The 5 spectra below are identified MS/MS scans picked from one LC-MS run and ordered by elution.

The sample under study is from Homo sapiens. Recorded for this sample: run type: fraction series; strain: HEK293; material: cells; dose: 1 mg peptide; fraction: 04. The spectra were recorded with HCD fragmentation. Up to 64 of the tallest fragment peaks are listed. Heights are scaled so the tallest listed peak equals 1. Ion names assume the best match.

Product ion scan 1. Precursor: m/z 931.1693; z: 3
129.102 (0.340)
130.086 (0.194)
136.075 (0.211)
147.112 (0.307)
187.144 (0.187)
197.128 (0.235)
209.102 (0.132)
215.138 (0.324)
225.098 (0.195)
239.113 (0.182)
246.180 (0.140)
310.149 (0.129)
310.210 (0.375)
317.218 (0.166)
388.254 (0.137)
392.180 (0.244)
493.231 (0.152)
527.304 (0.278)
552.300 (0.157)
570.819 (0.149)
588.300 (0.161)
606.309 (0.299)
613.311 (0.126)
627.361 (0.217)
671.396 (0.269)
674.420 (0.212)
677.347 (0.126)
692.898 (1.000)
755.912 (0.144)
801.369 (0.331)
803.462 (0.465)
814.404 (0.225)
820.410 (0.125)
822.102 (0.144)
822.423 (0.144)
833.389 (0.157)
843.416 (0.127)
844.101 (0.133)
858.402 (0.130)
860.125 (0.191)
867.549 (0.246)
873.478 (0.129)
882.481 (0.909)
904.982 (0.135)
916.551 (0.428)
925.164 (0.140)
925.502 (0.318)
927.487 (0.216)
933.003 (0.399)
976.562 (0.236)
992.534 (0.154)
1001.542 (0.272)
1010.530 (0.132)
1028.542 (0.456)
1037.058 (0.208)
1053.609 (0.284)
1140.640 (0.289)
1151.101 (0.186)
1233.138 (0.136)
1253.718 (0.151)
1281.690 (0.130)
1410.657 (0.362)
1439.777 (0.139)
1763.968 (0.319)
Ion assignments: y7 674.420, y8 803.462, y9 916.551, y10 1053.609, y10²⁺ 527.304, y11 1140.640, y11²⁺ 570.819, y12 1253.718, y12²⁺ 627.361, y14 1439.777, y15²⁺ 755.912, y18 1763.968, y18²⁺ 882.481, y19²⁺ 933.003, y20²⁺ 1001.542, y21²⁺ 1037.058, y23²⁺ 1151.101, y24³⁺ 822.102, b2 215.138, b5 606.309, b8 927.487, b9 1028.542, b12 1281.690, y18-H2O²⁺ 873.478, y20-H2O²⁺ 992.534, b2-H2O 197.128, b3-H2O 310.210, b5-H2O 588.300, b9-H2O 1010.530, a2 187.144, prec-H2O³⁺ 925.164, prec-NH3³⁺ 925.502, AH internal 209.102, SH internal 225.098, HT internal 239.113, AHT internal 310.149, LYD internal 392.180, TLYD internal 493.231, imm Y 136.075
Interpretation: LTLYDIAHTPGVAADLSHIETKAAVKG (near certain)
Precursor mass error: -2.0 ppm | Protein: Malate dehydrogenase, mitochondrial (MDH2, P40926) | Residues: 53-79 | Observed mass: 2790.486 Da

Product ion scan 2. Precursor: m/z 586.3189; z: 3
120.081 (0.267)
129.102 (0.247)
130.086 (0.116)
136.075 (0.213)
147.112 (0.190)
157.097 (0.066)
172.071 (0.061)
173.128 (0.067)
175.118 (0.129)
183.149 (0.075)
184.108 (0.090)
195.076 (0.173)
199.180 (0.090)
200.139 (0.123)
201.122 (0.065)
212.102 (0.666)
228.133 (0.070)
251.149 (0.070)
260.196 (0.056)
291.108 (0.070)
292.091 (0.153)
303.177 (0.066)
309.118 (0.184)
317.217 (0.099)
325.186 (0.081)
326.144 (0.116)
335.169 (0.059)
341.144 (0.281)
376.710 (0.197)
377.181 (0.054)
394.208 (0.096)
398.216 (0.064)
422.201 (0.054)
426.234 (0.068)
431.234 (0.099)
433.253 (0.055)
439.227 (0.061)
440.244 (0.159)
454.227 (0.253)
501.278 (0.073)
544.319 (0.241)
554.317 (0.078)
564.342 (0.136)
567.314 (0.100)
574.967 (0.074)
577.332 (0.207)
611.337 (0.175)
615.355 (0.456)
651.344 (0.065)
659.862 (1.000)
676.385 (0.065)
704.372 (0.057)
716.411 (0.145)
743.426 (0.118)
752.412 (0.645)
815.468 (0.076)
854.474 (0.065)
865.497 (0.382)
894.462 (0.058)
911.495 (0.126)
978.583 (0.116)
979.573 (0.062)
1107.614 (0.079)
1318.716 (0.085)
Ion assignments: y1 175.118, y3 303.177, y4 431.234, y5 544.319, y6 615.355, y7 752.412, y7²⁺ 376.710, y8 865.497, y8²⁺ 433.253, y9 978.583, y10 1107.614, y10²⁺ 554.317, y11²⁺ 611.337, y12 1318.716, y12²⁺ 659.862, y13²⁺ 716.411, b2 212.102, b3 326.144, b4 439.227, y12-NH3²⁺ 651.344, b2-NH3 195.076, b3-NH3 309.118, b4-NH3 422.201, a2 184.108, NI-CO internal 200.139, NI internal 228.133, IH internal 251.149, PNI internal 325.186, PNE internal 341.144, IPNE internal 454.227, PNEII internal 567.314, PNEIIH internal 704.372
Interpretation: NPNIPNEIIHALQAGR (near certain)
Precursor mass error: -1.8 ppm | Protein: Heterogeneous nuclear ribonucleoprotein M (HNRNPM, P52272) | Residues: 186-201 | Observed mass: 1755.935 Da

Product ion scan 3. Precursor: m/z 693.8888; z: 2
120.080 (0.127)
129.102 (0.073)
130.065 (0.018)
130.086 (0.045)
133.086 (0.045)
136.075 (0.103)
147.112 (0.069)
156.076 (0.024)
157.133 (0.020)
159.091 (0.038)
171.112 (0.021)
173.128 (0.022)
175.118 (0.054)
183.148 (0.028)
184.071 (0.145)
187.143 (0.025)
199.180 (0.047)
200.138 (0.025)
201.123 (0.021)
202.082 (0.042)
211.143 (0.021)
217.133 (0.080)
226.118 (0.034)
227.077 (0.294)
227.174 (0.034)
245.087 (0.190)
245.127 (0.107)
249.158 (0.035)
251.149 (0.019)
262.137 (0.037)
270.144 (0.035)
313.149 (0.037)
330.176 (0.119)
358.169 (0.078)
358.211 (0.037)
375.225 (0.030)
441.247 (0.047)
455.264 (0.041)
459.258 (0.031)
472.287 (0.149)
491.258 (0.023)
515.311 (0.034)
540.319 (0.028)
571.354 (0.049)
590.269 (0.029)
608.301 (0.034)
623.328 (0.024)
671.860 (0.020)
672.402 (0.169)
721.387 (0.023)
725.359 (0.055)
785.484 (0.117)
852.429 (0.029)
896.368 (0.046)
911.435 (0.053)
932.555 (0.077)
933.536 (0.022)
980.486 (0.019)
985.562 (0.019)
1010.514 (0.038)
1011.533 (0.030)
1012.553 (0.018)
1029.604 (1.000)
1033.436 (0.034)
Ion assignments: y1 175.118, y4 472.287, y5 571.354, y6 672.402, y7 785.484, y8 932.555, y9 1029.604, y9²⁺ 515.311, b2 245.087, b3 358.169, b9 1012.553, y2-NH3 245.127, y3-NH3 358.211, y4-NH3 455.264, b2-H2O 227.077, a3 330.176, TV-CO internal 173.128, IP-CO internal 183.148, TV internal 201.123, IP internal 211.143, PFIT internal 459.258, imm F 120.080
Interpretation: (+43.01)-SNIPFITVPLSR (near certain)
Precursor mass error: -2.6 ppm | Protein: Delta-1-pyrroline-5-carboxylate synthase (ALDH18A1, P54886) | Residues: 44-55 | Observed mass: 1385.763 Da

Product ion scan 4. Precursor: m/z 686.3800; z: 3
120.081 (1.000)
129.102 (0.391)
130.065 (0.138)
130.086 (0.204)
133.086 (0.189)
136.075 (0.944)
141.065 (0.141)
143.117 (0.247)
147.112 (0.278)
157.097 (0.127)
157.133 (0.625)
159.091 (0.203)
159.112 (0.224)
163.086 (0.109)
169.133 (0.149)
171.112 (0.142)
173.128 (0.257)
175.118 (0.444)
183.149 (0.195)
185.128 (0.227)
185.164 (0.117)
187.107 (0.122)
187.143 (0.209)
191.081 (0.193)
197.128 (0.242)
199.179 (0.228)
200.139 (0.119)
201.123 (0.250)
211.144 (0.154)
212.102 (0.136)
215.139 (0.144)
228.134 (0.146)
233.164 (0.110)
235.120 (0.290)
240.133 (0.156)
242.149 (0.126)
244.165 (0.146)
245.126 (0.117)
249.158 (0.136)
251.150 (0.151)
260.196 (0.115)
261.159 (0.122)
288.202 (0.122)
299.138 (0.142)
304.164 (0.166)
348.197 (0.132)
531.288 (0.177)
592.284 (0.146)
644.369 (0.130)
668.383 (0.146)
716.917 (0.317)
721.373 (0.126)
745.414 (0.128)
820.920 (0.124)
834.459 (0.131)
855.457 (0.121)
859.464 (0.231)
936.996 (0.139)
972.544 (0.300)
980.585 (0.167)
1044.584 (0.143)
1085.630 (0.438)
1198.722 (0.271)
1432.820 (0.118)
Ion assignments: y1 175.118, y2 288.202, y4 531.288, y5 644.369, y6 745.414, y7 859.464, y8 972.544, y9 1085.630, y10 1198.722, y11²⁺ 668.383, y12 1432.820, y12²⁺ 716.917, y14²⁺ 855.457, y15²⁺ 936.996, b2 185.128, b3 348.197, a2 157.133, imm Y 136.075
Interpretation: ALYYNPHLLLNTLENLR (very likely)
Precursor mass error: +3.7 ppm | Protein: Importin-7 (IPO7, O95373) | Residues: 789-805 | Observed mass: 2056.118 Da

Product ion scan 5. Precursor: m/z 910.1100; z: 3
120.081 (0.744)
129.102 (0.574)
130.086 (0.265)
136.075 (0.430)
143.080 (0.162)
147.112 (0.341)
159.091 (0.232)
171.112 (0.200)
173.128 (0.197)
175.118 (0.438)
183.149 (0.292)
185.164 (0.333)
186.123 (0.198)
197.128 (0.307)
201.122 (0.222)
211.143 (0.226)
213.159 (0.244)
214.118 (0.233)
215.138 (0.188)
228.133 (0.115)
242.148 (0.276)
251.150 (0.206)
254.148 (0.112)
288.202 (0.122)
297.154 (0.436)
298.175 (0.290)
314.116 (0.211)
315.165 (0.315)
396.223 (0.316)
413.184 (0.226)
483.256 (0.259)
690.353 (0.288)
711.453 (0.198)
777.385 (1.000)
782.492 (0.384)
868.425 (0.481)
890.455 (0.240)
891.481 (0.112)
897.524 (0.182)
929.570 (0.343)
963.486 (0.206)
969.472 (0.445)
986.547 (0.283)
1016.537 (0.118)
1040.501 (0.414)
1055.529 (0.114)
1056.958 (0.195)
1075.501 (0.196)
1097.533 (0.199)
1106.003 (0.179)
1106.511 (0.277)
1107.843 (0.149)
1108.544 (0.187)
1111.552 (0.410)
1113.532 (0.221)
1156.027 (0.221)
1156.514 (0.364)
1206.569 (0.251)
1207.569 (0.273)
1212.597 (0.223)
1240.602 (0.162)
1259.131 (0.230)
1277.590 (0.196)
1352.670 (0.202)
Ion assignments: y1 147.112, y7 868.425, y8 969.472, y9 1040.501, y10 1111.552, y12 1352.670, b16 1277.590, y1-H2O 129.102, y1-NH3 130.086, GAV internal 228.133, GPAA internal 297.154, SGAV internal 315.165, imm F 120.081, imm Y 136.075
Interpretation: GAAGFSSSGPAATSGAVLQAATGMYEQLK (very likely)
Precursor mass error: -3.4 ppm | Protein: 26S proteasome non-ATPase regulatory subunit 8 (PSMD8, P48556) | Residues: 71-99 | Observed mass: 2727.308 Da